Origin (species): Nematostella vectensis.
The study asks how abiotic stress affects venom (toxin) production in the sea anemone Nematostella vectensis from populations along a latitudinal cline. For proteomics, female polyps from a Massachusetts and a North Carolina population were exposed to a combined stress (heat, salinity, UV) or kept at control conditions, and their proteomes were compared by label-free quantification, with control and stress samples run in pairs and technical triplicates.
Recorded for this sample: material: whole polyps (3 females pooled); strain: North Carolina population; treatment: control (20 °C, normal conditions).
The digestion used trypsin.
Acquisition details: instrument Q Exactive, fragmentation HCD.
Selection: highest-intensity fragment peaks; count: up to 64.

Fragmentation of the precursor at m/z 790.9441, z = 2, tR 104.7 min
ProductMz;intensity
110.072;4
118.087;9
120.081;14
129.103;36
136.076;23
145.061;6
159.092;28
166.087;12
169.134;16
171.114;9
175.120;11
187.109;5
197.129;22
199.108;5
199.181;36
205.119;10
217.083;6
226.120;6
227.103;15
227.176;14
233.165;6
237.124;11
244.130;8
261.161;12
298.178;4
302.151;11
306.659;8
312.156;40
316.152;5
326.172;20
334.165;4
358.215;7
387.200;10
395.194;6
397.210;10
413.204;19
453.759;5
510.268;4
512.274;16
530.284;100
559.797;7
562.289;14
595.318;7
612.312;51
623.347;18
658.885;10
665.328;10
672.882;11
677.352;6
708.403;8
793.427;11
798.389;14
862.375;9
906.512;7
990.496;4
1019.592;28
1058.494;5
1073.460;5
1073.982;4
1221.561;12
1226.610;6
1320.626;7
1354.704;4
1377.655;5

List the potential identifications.
  ILKGELDHLPEVAF (99%)

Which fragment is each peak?
110.072 Imm-H
120.081 Imm-F
166.087 y1
199.181 a2
227.176 b2
237.124 y2
326.172 internal-PEV
397.210 internal-PEVA
453.759 b8++
562.289 y5
623.347 b11++
672.882 b12++
708.403 b13++
906.512 b8
1019.592 b9
1226.610 y11
1354.704 y12

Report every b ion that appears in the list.
b2, b8, b9, b11, b12 and b13.